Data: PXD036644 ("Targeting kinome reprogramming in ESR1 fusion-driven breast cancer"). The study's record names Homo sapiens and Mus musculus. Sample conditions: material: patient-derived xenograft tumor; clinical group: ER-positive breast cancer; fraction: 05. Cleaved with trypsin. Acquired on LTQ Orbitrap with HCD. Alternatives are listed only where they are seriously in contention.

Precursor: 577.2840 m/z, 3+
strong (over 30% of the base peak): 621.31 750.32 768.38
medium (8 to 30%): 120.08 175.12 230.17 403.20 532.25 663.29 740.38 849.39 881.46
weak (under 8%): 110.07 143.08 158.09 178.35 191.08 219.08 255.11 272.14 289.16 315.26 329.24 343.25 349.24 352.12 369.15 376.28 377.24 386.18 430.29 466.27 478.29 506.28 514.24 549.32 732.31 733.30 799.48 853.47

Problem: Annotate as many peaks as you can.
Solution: 175.12: y1 +R | 289.16: y2 +N | 403.20: y3 +N | 532.25: y4 +E | 663.29: y5 +M | 750.32: y6 +S | 849.39: y7 +V | 377.24: b1 +(+229.16)-F | 506.28: b2 +E | 621.31: b3 +D | 768.38: b4 +F | 881.46: b5 +L | 158.09: y1-17 | 272.14: y2-17 | 386.18: y3-17 | 514.24: y4-18 | 732.31: y6-18 | 733.30: y6-17 | 349.24: a1 | 478.29: a2 | 740.38: a4 | 853.47: a5 | 191.08: internal-SM-28 | 219.08: internal-SM | 120.08: immonium F | 230.17: tag ion

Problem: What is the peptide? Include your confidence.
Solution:
  (+229.16)-FEDFLVSMENNR (99%)

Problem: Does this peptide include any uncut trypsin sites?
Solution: None were missed.